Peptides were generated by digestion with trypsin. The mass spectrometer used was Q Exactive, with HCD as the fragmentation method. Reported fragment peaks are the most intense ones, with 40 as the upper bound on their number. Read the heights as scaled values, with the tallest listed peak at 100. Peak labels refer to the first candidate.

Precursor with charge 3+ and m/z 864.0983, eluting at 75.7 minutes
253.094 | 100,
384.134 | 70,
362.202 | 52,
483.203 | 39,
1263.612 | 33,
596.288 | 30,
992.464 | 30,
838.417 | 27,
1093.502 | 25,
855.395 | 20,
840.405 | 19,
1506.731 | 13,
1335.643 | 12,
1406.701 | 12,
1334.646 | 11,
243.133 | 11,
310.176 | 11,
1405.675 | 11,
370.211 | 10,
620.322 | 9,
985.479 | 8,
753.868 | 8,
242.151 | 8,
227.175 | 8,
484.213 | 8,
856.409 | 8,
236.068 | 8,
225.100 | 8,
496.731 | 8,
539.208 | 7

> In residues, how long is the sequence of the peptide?
Residue count: 23.

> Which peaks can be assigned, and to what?
- 310.176: y2
- 855.395: y7
- 992.464: y8
- 496.731: y8++
- 1093.502: y9
- 1263.612: y11
- 1334.646: y12
- 1405.675: y13
- 1506.731: y14
- 753.868: y14++
- 253.094: b2
- 384.134: b3
- 483.203: b4
- 596.288: b5
- 838.417: b7
- 985.479: b8
- 225.100: a2
- 227.175: int(LL)
- 242.151: int(AGI)
- 243.133: int(LE)
- 1335.643: y12 iso1

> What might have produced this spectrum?
DHMVLLEFVTAAGITHGMDELYK
Conf.: very strong, 99%
Not ruled out: -

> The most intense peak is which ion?
Peak m/z 253.094 -> b2: the first 2 residues (DH), charge 1+.

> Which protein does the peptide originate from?
Green fluorescent protein (GFP, P42212, Aequorea victoria), residues 216 to 238.

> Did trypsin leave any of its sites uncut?
It has none.